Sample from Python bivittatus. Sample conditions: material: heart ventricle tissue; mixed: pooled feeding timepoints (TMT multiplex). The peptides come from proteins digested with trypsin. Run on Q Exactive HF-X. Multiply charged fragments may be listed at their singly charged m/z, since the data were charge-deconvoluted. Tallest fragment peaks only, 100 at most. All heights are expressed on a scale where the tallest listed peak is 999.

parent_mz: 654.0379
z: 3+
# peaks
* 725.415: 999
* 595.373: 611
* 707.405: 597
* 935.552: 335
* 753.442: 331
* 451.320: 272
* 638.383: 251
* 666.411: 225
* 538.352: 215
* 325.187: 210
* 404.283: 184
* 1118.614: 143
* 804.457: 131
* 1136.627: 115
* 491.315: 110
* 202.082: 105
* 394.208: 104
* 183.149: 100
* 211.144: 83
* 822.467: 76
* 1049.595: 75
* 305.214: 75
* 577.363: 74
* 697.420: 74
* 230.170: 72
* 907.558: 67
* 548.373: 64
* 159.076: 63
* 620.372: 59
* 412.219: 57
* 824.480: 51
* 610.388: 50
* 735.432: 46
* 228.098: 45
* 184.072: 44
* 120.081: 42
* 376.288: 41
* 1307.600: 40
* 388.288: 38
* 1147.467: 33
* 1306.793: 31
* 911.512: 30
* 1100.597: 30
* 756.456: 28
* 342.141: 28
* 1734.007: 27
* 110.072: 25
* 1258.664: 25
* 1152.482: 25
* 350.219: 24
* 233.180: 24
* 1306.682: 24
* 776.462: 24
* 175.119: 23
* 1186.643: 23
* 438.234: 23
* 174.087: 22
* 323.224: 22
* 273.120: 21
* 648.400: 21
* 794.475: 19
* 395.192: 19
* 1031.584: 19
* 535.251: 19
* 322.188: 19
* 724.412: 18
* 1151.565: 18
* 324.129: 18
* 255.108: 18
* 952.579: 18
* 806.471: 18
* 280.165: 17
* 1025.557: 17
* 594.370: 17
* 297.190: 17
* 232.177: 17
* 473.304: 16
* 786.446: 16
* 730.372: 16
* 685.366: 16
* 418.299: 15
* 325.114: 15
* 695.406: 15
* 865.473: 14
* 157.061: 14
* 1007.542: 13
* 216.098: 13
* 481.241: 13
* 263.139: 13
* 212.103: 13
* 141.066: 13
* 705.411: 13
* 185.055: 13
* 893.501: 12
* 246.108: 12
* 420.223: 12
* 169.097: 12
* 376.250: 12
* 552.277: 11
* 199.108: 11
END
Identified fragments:
m/z 451.320: y1 +K[+304.2071]
m/z 538.352: y2 +S
m/z 595.373: y3 +G
m/z 666.411: y4 +A
m/z 753.442: y5 +S
m/z 824.480: y6 +A
m/z 911.512: y7 +S
m/z 1025.557: y8 +N
m/z 404.283: b1 +[+304.2071]-V
m/z 491.315: b2 +S
m/z 638.383: b3 +F
m/z 725.415: b4 +S
m/z 822.467: b5 +P
m/z 935.552: b6 +L
m/z 1049.595: b7 +N
m/z 1136.627: b8 +S
m/z 577.363: y3-H2O
m/z 648.400: y4-H2O
m/z 735.432: y5-H2O
m/z 806.471: y6-H2O
m/z 893.501: y7-H2O
m/z 1007.542: y8-H2O
m/z 473.304: b2-H2O
m/z 620.372: b3-H2O
m/z 707.405: b4-H2O
m/z 804.457: b5-H2O
m/z 1031.584: b7-H2O
m/z 1118.614: b8-H2O
m/z 376.288: a1
m/z 610.388: a3
m/z 697.420: a4
m/z 794.475: a5
m/z 907.558: a6
m/z 141.066: SA-H2O internal
m/z 159.076: SA internal
m/z 174.087: NS-CO internal
m/z 183.149: PL-CO internal
m/z 184.072: NS-H2O internal
m/z 202.082: NS internal
m/z 211.144: PL internal
m/z 216.098: SAG internal
m/z 228.098: SAS-H2O internal
m/z 246.108: SAS internal
m/z 255.108: NSA-H2O internal
m/z 273.120: NSA internal
m/z 325.187: PLN internal
m/z 412.219: SPLN internal
m/z 120.081: immonium F
m/z 305.214: cleaved tag
Candidates:
1. [+304.2071]-VSFSPLNSASAGSK[+304.2071] | confident
Mods: a TMTpro tag on the N-terminus and a TMTpro tag on K14; Share of listed intensity explained: 84%; Cleavages seen: 13 of 13; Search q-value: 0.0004; Source protein: LIM domain-binding protein 3-like isoform X1 (LOC103060090, A0A9F5MYT2); Residues: 118-131; Observed mass: 1959.092 Da